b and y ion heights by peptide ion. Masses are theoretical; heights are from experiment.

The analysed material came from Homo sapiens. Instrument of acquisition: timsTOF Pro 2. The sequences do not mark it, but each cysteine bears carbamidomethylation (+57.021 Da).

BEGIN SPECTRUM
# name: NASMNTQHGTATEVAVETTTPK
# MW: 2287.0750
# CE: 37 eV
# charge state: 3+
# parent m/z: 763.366
#m/z|RelativeIntensity [%]|annotation
244.166|38|y2
345.213|62|y3
388.213|39|y7++
404.160|6|b4
521.722|49|b10++
547.309|44|y5
557.241|33|b11++
607.765|64|b12++
619.250|42|b6
672.286|57|b13++
676.351|98|y6
721.820|37|b14++
771.394|66|y15++
775.420|100|y7
846.457|98|y8
941.389|6|b9
942.969|81|y18++
945.525|68|y9
1008.489|56|y19++
1042.437|25|b10
1052.005|57|y20++
1074.568|50|y10
1087.523|51|y21++
1175.615|71|y11
1246.652|25|y12
1669.839|22|y16
END SPECTRUM

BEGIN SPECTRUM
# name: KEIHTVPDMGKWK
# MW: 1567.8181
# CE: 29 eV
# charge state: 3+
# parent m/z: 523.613
#m/z|RelativeIntensity [%]|annotation
333.192|27|y2
354.706|33|b6++
431.218|51|y7++
480.752|39|y8++
508.288|40|b4
518.309|36|y4
526.266|44|b9++
531.276|39|y9++
599.805|38|y10++
609.336|3|b5
649.349|39|y5
708.404|36|b6
711.864|40|b12++
720.869|48|y12++
764.376|39|y6
861.429|100|y7
920.484|11|b8
960.497|19|y8
1051.524|4|b9
1061.545|40|y9
1108.546|3|b10
END SPECTRUM

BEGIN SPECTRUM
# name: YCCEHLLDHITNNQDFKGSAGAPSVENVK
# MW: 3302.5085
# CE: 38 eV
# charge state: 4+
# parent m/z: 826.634
#m/z|RelativeIntensity [%]|annotation
360.224|89|y3
614.747|94|b9++
622.336|52|y13++
675.367|32|y6
772.420|61|y7
835.856|24|b13++
900.479|51|y9
957.399|89|b15++
976.402|33|b7
1030.933|100|b16++
END SPECTRUM

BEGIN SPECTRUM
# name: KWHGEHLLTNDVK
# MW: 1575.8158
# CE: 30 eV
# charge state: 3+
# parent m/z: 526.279
#m/z|RelativeIntensity [%]|annotation
388.185|18|b6++
452.240|100|b3
470.267|93|y8++
501.269|82|b8++
576.299|54|y5
608.815|52|b10++
638.305|62|b5
666.328|93|b11++
689.383|87|y6
715.862|61|b12++
775.363|20|b6
1068.568|12|y9
1102.579|57|b9
END SPECTRUM

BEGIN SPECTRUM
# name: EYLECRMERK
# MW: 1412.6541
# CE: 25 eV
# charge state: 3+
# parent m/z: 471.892
#m/z|RelativeIntensity [%]|annotation
293.113|32|b2
406.197|22|b3
440.218|40|y6++
504.739|100|y7++
561.281|56|y8++
642.813|30|y9++
END SPECTRUM

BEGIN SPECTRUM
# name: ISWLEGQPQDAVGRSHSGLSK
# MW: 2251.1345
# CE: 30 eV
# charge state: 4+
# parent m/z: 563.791
#m/z|RelativeIntensity [%]|annotation
387.203|41|b3
404.250|81|y4
464.752|98|y9++
491.282|35|y5
514.286|52|y10++
549.804|67|y11++
607.318|50|y12++
671.347|91|y13++
686.351|65|b6
715.373|56|y7
719.873|100|y14++
812.414|67|y16++
876.935|54|y17++
881.437|47|b16++
911.462|45|b8
928.496|47|y9
933.477|77|y18++
1027.564|44|y10
END SPECTRUM

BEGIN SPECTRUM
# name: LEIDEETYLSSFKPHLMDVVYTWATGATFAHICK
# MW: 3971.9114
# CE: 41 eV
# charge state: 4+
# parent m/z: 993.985
#m/z|RelativeIntensity [%]|annotation
243.134|40|b2
356.218|85|b3
438.723|73|y7++
471.245|59|b4
553.277|71|y10++
557.286|38|y4
588.795|68|y11++
628.324|48|y5
681.835|34|y12++
729.330|11|b6
775.392|25|y6
830.378|40|b7
863.424|46|y15++
876.440|49|y7
947.477|47|y8
951.978|37|b16++
993.441|37|b8
1004.498|59|y9
1017.498|72|b17++
1035.992|28|y18++
1075.012|100|b18++
1092.534|45|y19++
1105.546|17|y10
1106.525|56|b9
1176.583|18|y11
1209.590|30|y21++
1306.135|5|b22++
1362.662|40|y12
END SPECTRUM

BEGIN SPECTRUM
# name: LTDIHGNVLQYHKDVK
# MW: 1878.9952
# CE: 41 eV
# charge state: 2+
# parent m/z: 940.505
#m/z|RelativeIntensity [%]|annotation
850.442|26|b8
963.526|100|b9
1091.584|56|b10
1129.636|82|y9
1634.828|47|b14
END SPECTRUM

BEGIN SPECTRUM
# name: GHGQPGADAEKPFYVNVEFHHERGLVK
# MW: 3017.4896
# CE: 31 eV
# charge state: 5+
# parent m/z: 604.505
#m/z|RelativeIntensity [%]|annotation
252.109|34|b3
267.625|48|b6++
380.168|38|b4
419.748|51|y7++
477.220|26|b5
488.278|62|y8++
534.242|41|b6
561.812|51|y9++
573.270|52|b12++
605.279|46|b7
626.333|33|y10++
646.805|15|b13++
675.867|100|y11++
728.336|33|b14++
732.889|62|y12++
777.870|35|b15++
838.489|49|y7
920.386|21|b10
975.548|34|y8
986.015|37|y16++
1048.481|30|b11
1122.617|28|y9
1436.699|32|b26++
END SPECTRUM